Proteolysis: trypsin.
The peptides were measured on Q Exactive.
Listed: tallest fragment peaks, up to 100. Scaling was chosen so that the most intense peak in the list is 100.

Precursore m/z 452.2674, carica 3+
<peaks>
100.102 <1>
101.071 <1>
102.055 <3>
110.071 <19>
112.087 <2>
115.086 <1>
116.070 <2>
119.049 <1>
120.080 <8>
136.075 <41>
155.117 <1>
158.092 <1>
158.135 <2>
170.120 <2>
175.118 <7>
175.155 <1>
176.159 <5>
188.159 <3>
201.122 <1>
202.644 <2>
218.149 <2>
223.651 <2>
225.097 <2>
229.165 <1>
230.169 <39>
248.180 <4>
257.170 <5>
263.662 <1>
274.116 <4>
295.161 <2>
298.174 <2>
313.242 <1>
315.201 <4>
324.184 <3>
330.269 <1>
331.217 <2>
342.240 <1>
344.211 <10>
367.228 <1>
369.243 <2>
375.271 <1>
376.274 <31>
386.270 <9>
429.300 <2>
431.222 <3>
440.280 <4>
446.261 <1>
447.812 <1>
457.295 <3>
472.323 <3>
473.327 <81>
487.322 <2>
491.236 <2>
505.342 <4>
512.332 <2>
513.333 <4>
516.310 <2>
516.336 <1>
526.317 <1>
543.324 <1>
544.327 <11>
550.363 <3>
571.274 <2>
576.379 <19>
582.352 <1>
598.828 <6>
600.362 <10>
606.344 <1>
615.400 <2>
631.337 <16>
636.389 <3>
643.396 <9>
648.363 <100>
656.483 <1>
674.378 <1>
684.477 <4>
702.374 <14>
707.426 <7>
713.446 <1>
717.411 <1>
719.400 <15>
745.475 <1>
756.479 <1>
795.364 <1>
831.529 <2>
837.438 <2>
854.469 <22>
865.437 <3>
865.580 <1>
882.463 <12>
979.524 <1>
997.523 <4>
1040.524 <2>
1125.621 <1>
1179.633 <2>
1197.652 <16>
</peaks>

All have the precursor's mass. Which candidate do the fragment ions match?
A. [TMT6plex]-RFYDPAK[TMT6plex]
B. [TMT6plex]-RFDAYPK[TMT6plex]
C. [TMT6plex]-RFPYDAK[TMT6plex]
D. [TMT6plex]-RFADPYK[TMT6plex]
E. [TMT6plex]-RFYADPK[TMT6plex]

B.

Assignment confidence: firm
Peak identities:
112.087	immonium R-NH3
120.080	immonium F
136.075	immonium Y
230.169	tag ion
376.274	y1
386.270	b1
446.261	precursor-H2O(3+)
473.327	y2
505.342	a2
516.310	b2-NH3
631.337	b3-NH3
636.389	y3
648.363	b3
702.374	b4-NH3
707.426	y4
719.400	b4
854.469	a5
865.437	b5-NH3
882.463	b5
979.524	b6